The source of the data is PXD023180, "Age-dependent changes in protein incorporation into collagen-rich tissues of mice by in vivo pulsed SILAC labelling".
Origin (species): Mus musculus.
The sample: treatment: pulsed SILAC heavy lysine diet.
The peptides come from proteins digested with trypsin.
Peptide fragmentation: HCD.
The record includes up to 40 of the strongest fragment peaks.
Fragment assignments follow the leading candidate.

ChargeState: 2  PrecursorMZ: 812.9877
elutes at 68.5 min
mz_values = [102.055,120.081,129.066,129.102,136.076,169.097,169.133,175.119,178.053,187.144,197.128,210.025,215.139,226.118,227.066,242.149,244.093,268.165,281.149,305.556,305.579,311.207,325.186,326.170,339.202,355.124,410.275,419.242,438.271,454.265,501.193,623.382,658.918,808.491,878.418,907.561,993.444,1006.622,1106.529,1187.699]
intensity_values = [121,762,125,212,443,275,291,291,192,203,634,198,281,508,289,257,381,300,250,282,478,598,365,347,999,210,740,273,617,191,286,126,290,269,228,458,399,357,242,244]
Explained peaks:
mz,ion
136.076,Imm-Y
169.133,a2
197.128,b2
226.118,int. PAG
242.149,int. AGL
268.165,b3
281.149,y2
325.186,b4
326.170,int. LPD
339.202,int. PAGL
410.275,a5
438.271,b5
454.265,int. PDLK
623.382,b12^2
1187.699,y10
Plausible peptides: {"VPAGLPDLKLLQVVY": "90%"}
Elemental formula: C78H129N17O20
Calculated monoisotopic mass: 1623.9600 Da
Error: +0.5 ppm
Explained intensity: 45%
Bonds covered: 6 of 14
Protein: Biglycan (Bgn, P28653)
Location: 293-307
Organism: Mus musculus
Neutral mass: 1623.961 Da